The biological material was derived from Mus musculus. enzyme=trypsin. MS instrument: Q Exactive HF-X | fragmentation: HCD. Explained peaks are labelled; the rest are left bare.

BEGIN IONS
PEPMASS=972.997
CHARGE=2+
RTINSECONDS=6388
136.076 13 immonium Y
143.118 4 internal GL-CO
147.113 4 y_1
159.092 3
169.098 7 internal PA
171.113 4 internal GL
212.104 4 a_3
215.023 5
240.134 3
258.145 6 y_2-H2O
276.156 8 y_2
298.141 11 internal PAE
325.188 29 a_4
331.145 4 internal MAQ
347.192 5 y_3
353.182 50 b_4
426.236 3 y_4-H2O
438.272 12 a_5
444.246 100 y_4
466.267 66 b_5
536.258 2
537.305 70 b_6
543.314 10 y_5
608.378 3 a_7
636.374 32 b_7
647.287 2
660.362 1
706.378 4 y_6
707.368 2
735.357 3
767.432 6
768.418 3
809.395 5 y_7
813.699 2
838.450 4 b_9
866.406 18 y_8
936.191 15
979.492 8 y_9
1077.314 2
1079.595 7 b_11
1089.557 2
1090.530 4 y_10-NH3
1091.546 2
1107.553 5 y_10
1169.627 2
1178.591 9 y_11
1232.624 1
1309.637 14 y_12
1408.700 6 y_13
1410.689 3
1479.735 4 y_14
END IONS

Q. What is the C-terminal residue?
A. Residue: lysine (K).

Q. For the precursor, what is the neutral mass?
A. The calculation (m/z − 1.00728) × 2 returns 1943.979 Da.

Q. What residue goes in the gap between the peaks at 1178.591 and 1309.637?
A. Delta = 131.046; match: methionine (M) (residue mass 131.040).

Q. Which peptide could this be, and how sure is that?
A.
#1 [Gln->pyro-Glu]-QAGLLAVMAQLGCYVPAEK: 99%

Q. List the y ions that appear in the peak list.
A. y1, y2, y3, y4, y5, y6, y7, y8, y9, y10, y11, y12, y13 and y14.